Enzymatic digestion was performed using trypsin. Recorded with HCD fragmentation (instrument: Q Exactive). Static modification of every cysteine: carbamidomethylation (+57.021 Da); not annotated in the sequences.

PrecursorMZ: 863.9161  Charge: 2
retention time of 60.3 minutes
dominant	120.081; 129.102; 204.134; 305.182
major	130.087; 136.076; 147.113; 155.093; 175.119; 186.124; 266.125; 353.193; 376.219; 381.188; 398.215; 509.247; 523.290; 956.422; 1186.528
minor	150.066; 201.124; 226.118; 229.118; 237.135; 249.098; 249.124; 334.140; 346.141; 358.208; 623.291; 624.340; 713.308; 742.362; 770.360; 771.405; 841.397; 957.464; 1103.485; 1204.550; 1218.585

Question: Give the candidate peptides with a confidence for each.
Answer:
1. GSVHQNFADFTFATGK | 99%

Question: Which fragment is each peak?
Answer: 120.081 immonium F, 129.102 y1-H2O, 130.087 y1-NH3, 147.113 y1, 186.124 y2-H2O, 204.134 y2, 226.118 b3-H2O, 237.135 internal-VH, 249.124 internal-FT, 266.125 internal-HQ, 305.182 y3, 334.140 internal-FAD, 353.193 a4, 358.208 y4-H2O, 376.219 y4, 381.188 b4, 509.247 b5, 523.290 y5, 623.291 b6, 624.340 y6, 742.362 y13++, 770.360 b7, 771.405 y7, 841.397 b8, 956.422 b9, 957.464 y9, 1103.485 b10, 1186.528 b11-H2O, 1204.550 b11, 1218.585 y11

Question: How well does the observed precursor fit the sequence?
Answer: Taking 863.9128 as the calculated m/z, the error equals +3.8 ppm.